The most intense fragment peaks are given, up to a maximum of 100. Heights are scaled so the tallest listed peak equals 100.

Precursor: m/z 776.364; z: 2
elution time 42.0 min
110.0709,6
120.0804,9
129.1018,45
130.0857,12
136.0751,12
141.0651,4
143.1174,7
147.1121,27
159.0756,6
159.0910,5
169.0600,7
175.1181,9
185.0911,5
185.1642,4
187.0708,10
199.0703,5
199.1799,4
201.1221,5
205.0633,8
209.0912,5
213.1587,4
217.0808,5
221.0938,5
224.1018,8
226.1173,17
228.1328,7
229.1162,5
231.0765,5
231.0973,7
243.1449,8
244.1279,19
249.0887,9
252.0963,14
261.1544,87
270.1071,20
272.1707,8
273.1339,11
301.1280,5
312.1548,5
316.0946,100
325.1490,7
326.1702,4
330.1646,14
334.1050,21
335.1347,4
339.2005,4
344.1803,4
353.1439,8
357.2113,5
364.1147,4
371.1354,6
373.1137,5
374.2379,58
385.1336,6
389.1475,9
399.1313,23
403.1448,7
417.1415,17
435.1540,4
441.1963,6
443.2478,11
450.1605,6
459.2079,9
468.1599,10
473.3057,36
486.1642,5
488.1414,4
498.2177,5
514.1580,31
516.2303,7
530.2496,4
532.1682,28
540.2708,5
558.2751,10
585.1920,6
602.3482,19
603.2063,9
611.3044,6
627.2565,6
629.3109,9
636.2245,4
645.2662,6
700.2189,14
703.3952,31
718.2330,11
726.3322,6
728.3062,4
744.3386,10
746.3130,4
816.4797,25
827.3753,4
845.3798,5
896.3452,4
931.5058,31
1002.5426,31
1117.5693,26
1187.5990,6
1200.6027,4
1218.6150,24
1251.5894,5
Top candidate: EGM(ox)TDADLTEVINK - 99%
Mods: oxidation on M3
Elemental formula: C63H106N16O27S
Cleavages seen: 12 of 13
Organism: Phaeodactylum tricornutum
Precursor neutral mass: 1550.713 Da
Marked peaks: y1-H2O at 129.1018, y1-NH3 at 130.0857, y1 at 147.1121, a2 at 159.0756, b2-H2O at 169.0600, int(VI-CO) at 185.1642, b2 at 187.0708, int(TD-H2O) at 199.0703, int(DL-CO) at 201.1221, int(GM(ox)) at 205.0633, int(VI) at 213.1587, int(TD) at 217.0808, int(M(ox)T-CO) at 221.0938, int(IN) at 228.1328, int(DL) at 229.1162, int(M(ox)T-H2O) at 231.0765, int(TE) at 231.0973, y2-H2O at 243.1449, y2-NH3 at 244.1279, int(M(ox)T) at 249.0887, y2 at 261.1544, b3-CH4SO at 270.1071, int(DLT-H2O) at 312.1548, b3-H2O at 316.0946, int(LTE-H2O) at 326.1702, int(DLT) at 330.1646, b3 at 334.1050, int(LTE) at 344.1803, y3-NH3 at 357.2113, int(M(ox)TD) at 364.1147, y3 at 374.2379, int(TDAD) at 403.1448, b4-H2O at 417.1415, b4 at 435.1540, int(LTEV) at 443.2478, int(DLTE) at 459.2079, y4 at 473.3057, b5-H2O at 532.1682, y5 at 602.3482, b6-H2O at 603.2063, y6 at 703.3952, b7-H2O at 718.2330, y7 at 816.4797, y8 at 931.5058, y9 at 1002.5426, y10 at 1117.5693, y11-H2O at 1200.6027, y11 at 1218.6150

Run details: Taxon: Phaeodactylum tricornutum. The sample: material: cells. Digestion protease: trypsin. MS instrument: Q Exactive Plus.